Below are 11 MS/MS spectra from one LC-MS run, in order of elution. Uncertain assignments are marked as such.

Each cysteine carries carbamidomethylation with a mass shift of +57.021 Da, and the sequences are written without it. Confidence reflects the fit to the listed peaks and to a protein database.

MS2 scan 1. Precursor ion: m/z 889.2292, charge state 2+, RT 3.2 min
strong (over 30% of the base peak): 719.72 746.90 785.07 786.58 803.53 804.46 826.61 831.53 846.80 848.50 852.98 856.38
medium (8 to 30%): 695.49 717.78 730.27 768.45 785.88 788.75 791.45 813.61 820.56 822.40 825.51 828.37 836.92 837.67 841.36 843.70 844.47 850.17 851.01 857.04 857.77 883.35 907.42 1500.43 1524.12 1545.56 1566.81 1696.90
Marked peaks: -
First choice: none found
Precursor neutral mass: 1776.444 Da

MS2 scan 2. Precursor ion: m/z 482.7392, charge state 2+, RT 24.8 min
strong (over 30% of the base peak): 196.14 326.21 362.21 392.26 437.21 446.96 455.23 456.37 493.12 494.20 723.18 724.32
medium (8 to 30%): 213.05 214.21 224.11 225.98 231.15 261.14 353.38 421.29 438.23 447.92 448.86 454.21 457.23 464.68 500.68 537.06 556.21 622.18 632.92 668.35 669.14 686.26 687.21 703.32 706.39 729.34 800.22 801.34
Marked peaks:
- y2, 261.14
- y3, 392.26
- y4, 493.12
- y5, 622.18
- y6, 723.18
- y6++, 362.21
- b2-H2O, 224.11
- b3-NH3, 326.21
- b4-H2O, 454.21
- b5-NH3, 556.21
- b6-H2O, 686.26
- b6-NH3, 687.21
- b7-H2O, 800.22
- b7-NH3, 801.34
- y4 isotope, 494.20
- y6 isotope, 724.32
First choice: QITETMNK [95%]
Chemical formula: C39H69N11O15S | Monoisotopic mass: 963.4695 Da | Precursor mass error: -5.9 ppm | Matched intensity: 52% | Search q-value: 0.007 | Precursor neutral mass: 963.464 Da

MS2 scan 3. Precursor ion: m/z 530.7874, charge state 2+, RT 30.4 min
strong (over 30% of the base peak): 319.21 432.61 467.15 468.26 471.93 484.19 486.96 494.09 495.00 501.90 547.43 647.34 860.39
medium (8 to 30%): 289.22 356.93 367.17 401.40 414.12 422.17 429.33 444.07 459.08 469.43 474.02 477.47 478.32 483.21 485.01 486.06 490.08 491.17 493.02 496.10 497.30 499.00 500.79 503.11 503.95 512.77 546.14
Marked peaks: -
First choice: no peptide assigned
Precursor neutral mass: 1059.560 Da

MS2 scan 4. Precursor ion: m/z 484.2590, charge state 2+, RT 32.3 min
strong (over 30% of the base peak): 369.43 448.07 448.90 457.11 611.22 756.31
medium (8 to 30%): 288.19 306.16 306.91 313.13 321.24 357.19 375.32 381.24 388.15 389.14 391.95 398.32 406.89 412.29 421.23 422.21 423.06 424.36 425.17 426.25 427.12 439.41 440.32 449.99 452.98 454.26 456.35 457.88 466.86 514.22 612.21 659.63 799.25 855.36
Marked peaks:
- y2, 288.19
- y4, 514.22
- y5, 611.22
- y5++, 306.16
- y7, 799.25
- y8++, 448.90
- b4, 357.19
- b5, 454.26
- y5 isotope, 612.21
First choice: APSTPPELR [40%]
Precursor neutral mass: 966.503 Da

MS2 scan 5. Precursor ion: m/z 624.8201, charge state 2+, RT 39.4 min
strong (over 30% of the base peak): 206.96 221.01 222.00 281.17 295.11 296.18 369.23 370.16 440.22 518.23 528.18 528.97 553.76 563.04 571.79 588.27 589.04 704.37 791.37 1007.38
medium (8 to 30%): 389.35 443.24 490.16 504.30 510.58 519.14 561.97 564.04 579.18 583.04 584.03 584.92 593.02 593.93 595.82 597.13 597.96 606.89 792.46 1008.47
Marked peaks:
- y3, 389.35
- y4, 518.23
- y6, 704.37
- y7, 791.37
- y9, 1007.38
- y9++, 504.30
- b4-H2O, 440.22
- y4 isotope, 519.14
- y7 isotope, 792.46
- y9 isotope, 1008.47
First choice: QLTDSSVELTR [85%]
Chemical formula: C51H89N15O21 | Monoisotopic mass: 1247.6357 Da | Precursor mass error: -8.1 ppm | Matched intensity: 24% | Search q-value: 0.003 | Precursor neutral mass: 1247.626 Da

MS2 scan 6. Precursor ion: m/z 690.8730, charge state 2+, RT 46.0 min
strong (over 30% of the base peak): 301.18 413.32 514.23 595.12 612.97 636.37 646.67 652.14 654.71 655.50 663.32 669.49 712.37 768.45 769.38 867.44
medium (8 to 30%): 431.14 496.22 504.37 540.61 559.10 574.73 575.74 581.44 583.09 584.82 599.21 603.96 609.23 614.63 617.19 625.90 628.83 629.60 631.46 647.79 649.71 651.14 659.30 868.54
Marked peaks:
- y6, 669.49
- y7, 768.45
- y8, 867.44
- y10++, 540.61
- b5, 514.23
- b7, 712.37
- b5-H2O, 496.22
- y7 isotope, 769.38
- y8 isotope, 868.54
First choice: EGDLVVVPPNSVR [90%]
Chemical formula: C60H101N17O20 | Monoisotopic mass: 1379.7409 Da | Precursor mass error: -6.8 ppm | Matched intensity: 31% | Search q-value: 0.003 | Precursor neutral mass: 1379.731 Da

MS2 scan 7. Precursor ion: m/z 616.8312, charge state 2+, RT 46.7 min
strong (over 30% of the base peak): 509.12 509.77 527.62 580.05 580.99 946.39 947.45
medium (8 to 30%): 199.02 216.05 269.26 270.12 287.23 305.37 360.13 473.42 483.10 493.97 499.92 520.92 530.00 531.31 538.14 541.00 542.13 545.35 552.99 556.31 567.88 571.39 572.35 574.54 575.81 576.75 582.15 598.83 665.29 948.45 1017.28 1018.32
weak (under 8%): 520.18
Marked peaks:
- y3, 305.37
- y6, 665.29
- y9, 946.39
- y10, 1017.28
- y10++, 509.77
- b2, 216.05
- b2-NH3, 199.02
- b3-H2O, 269.26
- b3 or y3-H2O, 287.23
- y9 isotope, 947.45
First choice: NTAPLAFNVTGK [55%]
Precursor neutral mass: 1231.648 Da

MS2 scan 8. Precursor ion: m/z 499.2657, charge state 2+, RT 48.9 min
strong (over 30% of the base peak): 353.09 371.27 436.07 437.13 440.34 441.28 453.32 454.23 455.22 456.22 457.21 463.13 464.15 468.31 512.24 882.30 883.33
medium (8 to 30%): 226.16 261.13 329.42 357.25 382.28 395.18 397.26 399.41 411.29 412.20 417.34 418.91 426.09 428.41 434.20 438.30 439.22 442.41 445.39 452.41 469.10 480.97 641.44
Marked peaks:
- y3, 357.25
- b5, 512.24
- b6, 641.44
- b8, 882.30
- y2-H2O, 226.16
- b4-H2O, 395.18
First choice: NLQGVEIQP [65%]
Precursor neutral mass: 996.517 Da

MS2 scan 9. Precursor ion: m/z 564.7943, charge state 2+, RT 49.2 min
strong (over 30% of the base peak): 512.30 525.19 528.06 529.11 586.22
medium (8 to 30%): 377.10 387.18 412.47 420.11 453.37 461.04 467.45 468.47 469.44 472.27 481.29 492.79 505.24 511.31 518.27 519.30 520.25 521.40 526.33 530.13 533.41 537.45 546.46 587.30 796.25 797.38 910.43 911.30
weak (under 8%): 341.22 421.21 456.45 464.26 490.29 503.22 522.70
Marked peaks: -
First choice: no peptide assigned
Precursor neutral mass: 1127.574 Da

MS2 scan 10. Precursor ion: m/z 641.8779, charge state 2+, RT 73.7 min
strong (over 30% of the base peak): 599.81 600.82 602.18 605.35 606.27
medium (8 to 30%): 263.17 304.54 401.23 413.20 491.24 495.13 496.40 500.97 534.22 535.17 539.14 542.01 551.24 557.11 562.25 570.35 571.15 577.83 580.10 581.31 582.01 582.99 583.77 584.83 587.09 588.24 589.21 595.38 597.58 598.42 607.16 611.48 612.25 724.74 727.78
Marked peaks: -
First choice: no confident match
Precursor neutral mass: 1281.741 Da

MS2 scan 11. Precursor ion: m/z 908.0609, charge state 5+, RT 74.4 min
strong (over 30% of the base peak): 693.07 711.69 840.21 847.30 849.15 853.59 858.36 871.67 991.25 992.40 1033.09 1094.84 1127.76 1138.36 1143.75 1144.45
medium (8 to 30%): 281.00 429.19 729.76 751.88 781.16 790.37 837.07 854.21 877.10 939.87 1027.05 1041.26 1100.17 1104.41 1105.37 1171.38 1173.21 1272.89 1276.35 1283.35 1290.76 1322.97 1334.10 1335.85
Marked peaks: -
First choice: no peptide assigned
Precursor neutral mass: 4535.268 Da

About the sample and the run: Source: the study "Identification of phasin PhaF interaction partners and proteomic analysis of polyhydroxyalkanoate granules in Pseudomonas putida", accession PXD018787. The sample comes from Pseudomonas putida KT2440. Digested with trypsin. Instrument: LTQ Orbitrap Velos (fragmentation by CID). Fragments were measured at unit resolution, so match them within 0.5 m/z.